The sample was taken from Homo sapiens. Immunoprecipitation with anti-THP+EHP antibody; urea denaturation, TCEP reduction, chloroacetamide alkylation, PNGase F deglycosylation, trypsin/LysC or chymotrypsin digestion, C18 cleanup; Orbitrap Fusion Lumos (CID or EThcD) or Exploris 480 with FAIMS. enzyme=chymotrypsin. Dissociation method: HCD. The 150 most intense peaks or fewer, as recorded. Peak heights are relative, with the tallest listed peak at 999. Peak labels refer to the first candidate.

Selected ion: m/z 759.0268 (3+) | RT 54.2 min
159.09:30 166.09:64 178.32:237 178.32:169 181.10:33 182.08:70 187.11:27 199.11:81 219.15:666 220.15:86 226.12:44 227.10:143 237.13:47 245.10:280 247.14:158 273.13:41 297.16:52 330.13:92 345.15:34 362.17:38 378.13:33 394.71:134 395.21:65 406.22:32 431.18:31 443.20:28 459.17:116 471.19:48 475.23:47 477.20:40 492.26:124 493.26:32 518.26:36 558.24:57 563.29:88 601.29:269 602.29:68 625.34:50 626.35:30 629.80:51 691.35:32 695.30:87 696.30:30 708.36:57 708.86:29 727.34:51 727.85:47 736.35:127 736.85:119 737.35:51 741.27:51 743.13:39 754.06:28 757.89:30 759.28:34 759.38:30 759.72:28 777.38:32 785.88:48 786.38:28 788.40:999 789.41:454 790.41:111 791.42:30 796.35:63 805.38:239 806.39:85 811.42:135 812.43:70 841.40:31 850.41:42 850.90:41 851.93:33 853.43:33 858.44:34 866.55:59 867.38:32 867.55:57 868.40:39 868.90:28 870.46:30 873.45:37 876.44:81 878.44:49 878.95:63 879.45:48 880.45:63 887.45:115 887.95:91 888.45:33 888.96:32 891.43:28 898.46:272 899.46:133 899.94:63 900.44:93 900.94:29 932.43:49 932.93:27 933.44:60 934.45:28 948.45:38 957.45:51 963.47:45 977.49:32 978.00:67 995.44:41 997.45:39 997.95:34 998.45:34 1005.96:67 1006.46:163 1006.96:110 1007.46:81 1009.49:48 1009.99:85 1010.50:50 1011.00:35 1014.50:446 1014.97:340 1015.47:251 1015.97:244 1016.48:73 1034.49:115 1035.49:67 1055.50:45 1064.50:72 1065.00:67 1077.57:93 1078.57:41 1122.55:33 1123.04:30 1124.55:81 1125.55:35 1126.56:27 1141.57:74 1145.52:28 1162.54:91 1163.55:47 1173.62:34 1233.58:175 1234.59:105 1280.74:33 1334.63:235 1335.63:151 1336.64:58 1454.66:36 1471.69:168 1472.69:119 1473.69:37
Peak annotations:
- y1, 166.09
- a2, 219.15
- a2 13C, 220.15
- b2, 247.14
- internal-VDD, 330.13
- b3, 362.17
- internal-DDVE, 459.17
- b4, 477.20
- y12^2, 736.35
- y12^2 13C, 736.85
- y12^2 13C2, 737.35
- y13-NH3^2, 777.38
- y13^2, 785.88
- y13^2 13C, 786.38
- y6, 805.38
- y6 13C, 806.39
- y14-H2O^2, 841.40
- y14^2, 850.41
- y14^2 13C, 850.90
- y15-NH3^2, 891.43
- y15^2, 899.94
- y15^2 13C, 900.44
- y15^2 13C2, 900.94
- y7, 933.44
- y7 13C, 934.45
- y16-H2O^2, 948.45
- y16^2, 957.45
- y17-H2O^2, 1005.96
- y17-NH3^2, 1006.46
- y17-NH3^2 13C, 1006.96
- y17-NH3^2 13C2, 1007.46
- y17^2, 1014.97
- y17^2 13C, 1015.47
- y17^2 13C2, 1015.97
- y17^2 13C3, 1016.48
- y8, 1034.49
- y8 13C, 1035.49
- b18^2, 1055.50
- y18^2, 1064.50
- y18^2 13C, 1065.00
- y9-NH3, 1145.52
- y9, 1162.54
- y9 13C, 1163.55
- y10, 1233.58
- y10 13C, 1234.59
- y11, 1334.63
- y11 13C, 1335.63
- y11 13C2, 1336.64
- y12-NH3, 1454.66
- y12, 1471.69
- y12 13C, 1472.69
- y12 13C2, 1473.69
Best match: FVDDVEVHTAQTQPREEQF, probability 99%
PTMs: none; Molecular formula: C99H147N27O35; Precursor mass error: +1.4 ppm; Matched intensity: 41%; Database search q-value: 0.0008; Residues the ladder does not order: P14-Q18
Probably mixed in: MQRGQPLSPEKYVTSAPM[Oxidation]PEPQAPGRY (4+, m/z 758.63): y1 182.08, y4 492.26, y5 563.29, b5 601.29, y6 691.35, y7 788.40, b7 811.42, b8 898.46, y9 1014.50, b10 1124.55